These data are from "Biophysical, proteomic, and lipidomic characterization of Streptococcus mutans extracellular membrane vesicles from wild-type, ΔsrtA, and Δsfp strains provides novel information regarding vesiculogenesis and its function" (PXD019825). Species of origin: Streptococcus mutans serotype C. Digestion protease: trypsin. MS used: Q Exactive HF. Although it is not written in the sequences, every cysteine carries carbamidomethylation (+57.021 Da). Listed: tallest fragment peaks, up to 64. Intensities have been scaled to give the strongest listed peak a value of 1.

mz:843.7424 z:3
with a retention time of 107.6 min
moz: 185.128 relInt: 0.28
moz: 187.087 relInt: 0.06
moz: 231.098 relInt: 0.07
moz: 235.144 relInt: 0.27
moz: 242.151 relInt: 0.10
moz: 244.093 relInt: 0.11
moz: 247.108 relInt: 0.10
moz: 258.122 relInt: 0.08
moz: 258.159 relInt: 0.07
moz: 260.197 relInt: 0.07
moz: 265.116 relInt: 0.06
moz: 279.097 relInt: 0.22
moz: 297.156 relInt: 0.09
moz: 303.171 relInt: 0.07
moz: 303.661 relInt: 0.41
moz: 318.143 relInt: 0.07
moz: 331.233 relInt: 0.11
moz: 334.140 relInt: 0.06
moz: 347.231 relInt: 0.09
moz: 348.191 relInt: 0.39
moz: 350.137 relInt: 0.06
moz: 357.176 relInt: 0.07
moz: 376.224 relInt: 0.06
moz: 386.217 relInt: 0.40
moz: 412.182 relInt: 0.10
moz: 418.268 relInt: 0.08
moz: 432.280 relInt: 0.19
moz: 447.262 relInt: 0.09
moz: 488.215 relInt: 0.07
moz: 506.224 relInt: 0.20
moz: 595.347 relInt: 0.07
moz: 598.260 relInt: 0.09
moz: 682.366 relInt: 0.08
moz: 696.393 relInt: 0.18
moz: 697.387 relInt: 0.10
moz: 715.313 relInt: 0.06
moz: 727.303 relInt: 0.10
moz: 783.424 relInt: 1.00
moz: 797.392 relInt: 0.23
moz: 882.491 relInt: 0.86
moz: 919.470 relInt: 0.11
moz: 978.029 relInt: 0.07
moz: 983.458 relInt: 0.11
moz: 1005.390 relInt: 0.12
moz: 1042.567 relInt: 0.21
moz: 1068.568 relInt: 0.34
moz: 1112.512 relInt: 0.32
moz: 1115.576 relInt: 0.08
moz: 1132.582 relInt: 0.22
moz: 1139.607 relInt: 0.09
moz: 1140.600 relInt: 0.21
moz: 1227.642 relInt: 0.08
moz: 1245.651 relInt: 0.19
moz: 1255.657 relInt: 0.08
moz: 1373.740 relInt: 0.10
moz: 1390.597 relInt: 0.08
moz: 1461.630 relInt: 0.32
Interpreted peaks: 260.197 y2, 331.233 y3, 432.280 y4, 595.347 y5, 696.393 y6, 783.424 y7, 882.491 y8, 1068.568 y9, 1139.607 y10, 386.217 b3, 682.366 b6, 797.392 b7, 1112.512 b9, 1390.597 b11, 1461.630 b12, 244.093 internal QD, 247.108 internal TY-H2O, 258.122 internal AW, 265.116 internal TY, 279.097 internal YD, 297.156 internal PAQ, 350.137 internal YDA, 412.182 internal PAQD, 598.260 internal PAQDW, 727.303 internal PAQDWE
What it could be:
1. KAWPAQDWEYDAWVSTYTAIK [high]
Modifications: none; Share of listed intensity explained: 56%; Bonds covered: 13 of 20; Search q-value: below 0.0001; Organism: Streptococcus mutans; Order not shown by the fragments: K1-W3, P4-Q6, W8-E9, Y10-D11, I20-K21
Probable second peptide in the scan: ALYVLQDAGLIKLNVSGDELATVK (3+, m/z 844.14): 185.128 b2, 347.231 y3, 348.191 b3, 418.268 y4, 447.262 b4, 919.470 y9, 1132.582 y11